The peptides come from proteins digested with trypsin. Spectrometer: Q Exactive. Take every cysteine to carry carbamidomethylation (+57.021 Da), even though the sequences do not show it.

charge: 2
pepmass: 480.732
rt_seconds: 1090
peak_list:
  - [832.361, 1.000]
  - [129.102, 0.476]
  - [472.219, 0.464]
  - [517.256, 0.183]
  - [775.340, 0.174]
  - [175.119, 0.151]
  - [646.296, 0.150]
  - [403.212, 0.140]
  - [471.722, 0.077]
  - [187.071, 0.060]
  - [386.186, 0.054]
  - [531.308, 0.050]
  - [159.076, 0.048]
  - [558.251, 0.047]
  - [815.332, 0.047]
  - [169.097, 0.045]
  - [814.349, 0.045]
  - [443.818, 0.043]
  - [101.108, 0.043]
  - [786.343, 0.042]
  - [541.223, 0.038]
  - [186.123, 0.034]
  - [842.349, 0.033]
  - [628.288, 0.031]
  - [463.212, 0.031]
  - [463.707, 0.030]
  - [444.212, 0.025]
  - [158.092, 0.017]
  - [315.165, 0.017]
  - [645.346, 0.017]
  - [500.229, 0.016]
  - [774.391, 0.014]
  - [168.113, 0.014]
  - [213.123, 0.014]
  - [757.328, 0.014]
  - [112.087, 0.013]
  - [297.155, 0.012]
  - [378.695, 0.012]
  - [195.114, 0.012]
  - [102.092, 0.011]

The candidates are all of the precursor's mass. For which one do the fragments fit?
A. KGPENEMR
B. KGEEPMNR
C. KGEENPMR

Candidate C.

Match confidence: very high
Fragment annotation:
* 832.36 = y7
* 472.22 = parent-NH3^2
* 517.26 = y4
* 775.34 = y6
* 175.12 = y1
* 646.30 = y5
* 403.21 = y3
* 471.72 = parent-H2O^2
* 187.07 = int GE
* 386.19 = y3-NH3
* 159.08 = int GE-CO
* 558.25 = b5
* 815.33 = y7-NH3
* 169.10 = b2-NH3
* 814.35 = y7-H2O
* 101.11 = a1
* 786.34 = b7
* 541.22 = b5-NH3
* 186.12 = b2
* 628.29 = y5-H2O
* 444.21 = b4
* 158.09 = y1-NH3
* 315.17 = b3
* 500.23 = y4-NH3
* 168.11 = b2-H2O
* 757.33 = y6-H2O
* 112.09 = immonium R-NH3
* 297.16 = b3-H2O